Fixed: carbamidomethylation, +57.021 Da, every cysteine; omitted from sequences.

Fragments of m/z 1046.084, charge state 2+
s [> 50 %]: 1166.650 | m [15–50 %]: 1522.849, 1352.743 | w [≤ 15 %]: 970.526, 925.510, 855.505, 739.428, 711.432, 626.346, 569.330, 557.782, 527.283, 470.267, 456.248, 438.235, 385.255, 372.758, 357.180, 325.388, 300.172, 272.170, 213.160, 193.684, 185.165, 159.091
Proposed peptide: LVAGDLGLWPVDAATQVIPR
Confidence: 99%
Chemical formula: C96H155N25O27
Intensity explained: 91%
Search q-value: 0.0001
Protein match: Adenylosuccinate lyase (purB, A0A060HRD3)
Protein's organism: Nitrososphaera viennensis
Precursor neutral mass: 2090.153 Da
Peak identities:
ion	m/z
y2	272.170
y3	385.255
y8	855.505
y9	970.526
y11	1166.650
y12	1352.743
y14	1522.849
b2	213.160
b5	456.248
b6	569.330
b7	626.346
b8	739.428
b9	925.510
b5-H2O	438.235
a2	185.165
internal LW	300.172
immonium W	159.091

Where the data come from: Source species: Nitrososphaera viennensis EN76. Recorded for this sample: strain: EN76; material: cells; treatment: copper limitation (TETA chelator); time: 13 days; extract: TRIzol protein extract. Peptides were generated by digestion with trypsin. Instrument = Q Exactive Plus. Note that fragments of known charge are reported as if singly charged.